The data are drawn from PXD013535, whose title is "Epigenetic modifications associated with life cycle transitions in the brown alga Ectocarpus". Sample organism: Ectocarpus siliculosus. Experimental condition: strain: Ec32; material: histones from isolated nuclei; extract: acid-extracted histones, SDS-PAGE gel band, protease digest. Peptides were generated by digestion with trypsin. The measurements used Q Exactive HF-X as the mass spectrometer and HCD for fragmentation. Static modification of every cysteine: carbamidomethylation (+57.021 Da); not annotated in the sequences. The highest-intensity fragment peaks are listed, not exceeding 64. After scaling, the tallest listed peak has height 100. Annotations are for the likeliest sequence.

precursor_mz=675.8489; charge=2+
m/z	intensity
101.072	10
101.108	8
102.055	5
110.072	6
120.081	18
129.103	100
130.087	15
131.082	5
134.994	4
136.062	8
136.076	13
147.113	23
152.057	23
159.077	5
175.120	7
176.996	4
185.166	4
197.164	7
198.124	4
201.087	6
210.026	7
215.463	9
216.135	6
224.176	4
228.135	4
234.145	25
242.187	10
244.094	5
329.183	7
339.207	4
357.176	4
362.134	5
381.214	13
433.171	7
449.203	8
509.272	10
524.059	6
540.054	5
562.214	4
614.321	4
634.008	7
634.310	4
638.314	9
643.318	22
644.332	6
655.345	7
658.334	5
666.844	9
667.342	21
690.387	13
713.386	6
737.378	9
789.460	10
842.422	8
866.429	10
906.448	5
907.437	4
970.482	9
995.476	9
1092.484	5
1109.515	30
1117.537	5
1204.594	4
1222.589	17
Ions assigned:
147.113,y1 +K
234.145,y2 +S
381.214,y3 +F
509.272,y4 +Q
638.314,y5 +E
737.378,y6 +V
866.429,y7 +E
995.476,y8 +E
1109.515,y9 +N
1222.589,y10 +L
242.187,b2 +KL
614.321,b5 +NEE
713.386,b6 +V
842.422,b7 +E
970.482,b8 +Q
1117.537,b9 +F
1204.594,b10 +S
129.103,y1-H2O
130.087,y1-NH3
216.135,y2-H2O
1092.484,y9-NH3
224.176,b2-H2O
339.207,b3-NH3
101.108,a1
666.844,precursor-H2O^2+
667.342,precursor-NH3^2+
228.135,internal LN
244.094,internal NE
357.176,internal LNE
101.072,immonium Q
102.055,immonium E
120.081,immonium F
ID: KLNEEVEQFSK (prob. 99%)
Mods: none; Monoisotopic mass: 1349.6827 Da; Mass error: +0.4 ppm; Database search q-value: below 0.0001; Protein: Uncharacterized protein (Esi_0016_0019, D7FLH0); Measured neutral mass: 1349.683 Da; Residues whose order the peaks leave open: none